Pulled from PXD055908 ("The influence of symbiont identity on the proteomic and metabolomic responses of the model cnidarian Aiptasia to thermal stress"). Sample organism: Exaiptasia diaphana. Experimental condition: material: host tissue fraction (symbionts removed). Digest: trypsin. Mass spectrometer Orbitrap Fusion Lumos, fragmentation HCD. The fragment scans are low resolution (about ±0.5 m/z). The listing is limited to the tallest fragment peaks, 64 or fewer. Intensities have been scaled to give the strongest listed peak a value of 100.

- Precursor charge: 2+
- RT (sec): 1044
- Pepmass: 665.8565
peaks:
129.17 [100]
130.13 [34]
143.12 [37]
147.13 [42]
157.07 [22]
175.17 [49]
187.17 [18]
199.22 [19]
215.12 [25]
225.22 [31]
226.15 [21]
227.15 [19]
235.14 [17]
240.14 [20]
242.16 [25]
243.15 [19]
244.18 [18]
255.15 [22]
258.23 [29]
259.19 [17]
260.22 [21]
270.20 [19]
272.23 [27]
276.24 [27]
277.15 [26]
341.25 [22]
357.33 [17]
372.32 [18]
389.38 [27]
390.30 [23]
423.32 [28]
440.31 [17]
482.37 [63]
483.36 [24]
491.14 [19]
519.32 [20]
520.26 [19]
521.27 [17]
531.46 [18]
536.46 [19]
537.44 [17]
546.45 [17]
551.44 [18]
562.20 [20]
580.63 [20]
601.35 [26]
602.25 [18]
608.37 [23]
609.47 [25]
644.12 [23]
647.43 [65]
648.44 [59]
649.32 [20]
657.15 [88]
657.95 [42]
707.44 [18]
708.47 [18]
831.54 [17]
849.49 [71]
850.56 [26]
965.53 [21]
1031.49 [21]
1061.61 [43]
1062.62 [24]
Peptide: RIPDQSLTASSR
Confidence: good
Molecular formula: C54H95N19O20
Monoisotopic mass: 1329.7001 Da
Precursor error: -1.2 ppm
Bonds covered: 3 of 11
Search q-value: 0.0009
Stretches of unproven order: R1-I2, P3-D4, Q5-S11
Peak annotations: 129.17 -> a1 | 157.07 -> y1-H2O | 175.17 -> y1 | 242.16 -> a2 | 270.20 -> b2 | 482.37 -> b4 | 483.36 -> b4 iso1 | 531.46 -> y10^2 | 657.15 -> precursor-H2O^2 | 831.54 -> y8-H2O | 849.49 -> y8 | 850.56 -> y8 iso1 | 965.53 -> b9-NH3 | 1061.61 -> y10 | 1062.62 -> y10 iso1